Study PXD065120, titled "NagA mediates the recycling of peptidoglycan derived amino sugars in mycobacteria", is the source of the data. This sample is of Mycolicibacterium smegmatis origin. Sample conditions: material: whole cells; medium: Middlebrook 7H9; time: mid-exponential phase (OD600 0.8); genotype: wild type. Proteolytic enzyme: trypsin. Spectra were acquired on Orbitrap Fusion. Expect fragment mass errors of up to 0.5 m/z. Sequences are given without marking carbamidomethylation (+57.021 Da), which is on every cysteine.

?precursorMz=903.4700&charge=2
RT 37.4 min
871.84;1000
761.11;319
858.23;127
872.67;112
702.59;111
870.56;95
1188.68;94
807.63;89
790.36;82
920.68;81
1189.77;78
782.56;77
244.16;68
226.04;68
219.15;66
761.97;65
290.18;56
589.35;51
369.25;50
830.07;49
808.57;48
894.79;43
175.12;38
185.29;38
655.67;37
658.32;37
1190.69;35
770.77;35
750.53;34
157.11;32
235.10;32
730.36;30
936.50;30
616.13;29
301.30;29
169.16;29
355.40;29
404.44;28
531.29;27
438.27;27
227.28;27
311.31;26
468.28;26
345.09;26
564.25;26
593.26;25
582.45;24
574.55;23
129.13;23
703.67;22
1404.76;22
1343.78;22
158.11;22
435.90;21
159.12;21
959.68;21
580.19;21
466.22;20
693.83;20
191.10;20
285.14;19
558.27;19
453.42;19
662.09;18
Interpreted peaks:
ion	m/z
y1 +R	175.12
y3 +PP	369.25
y5 +GR	582.45
y8 +PGA	807.63
y8++	404.44
y9 +E	936.50
y11++ +QI	589.35
y13++ +PE	702.59
y16++ +AAL	830.07
b2 +M[Oxidation]A	219.15
b3 +A	290.18
b8	870.56
y1-H2O	157.11
y8-NH3	790.36
a2	191.10
y8 isotope	808.57
Peptide matches: {"M[Oxidation]AALPEQIEPGAGRPPR": 0.99}
Precursor mass error: +0.0 ppm
Backbone bonds with an ion: 10 of 16
From protein: Luciferase-like domain-containing protein (MSMEI_0725, I7F6J0)
Precursor neutral mass: 1804.925 Da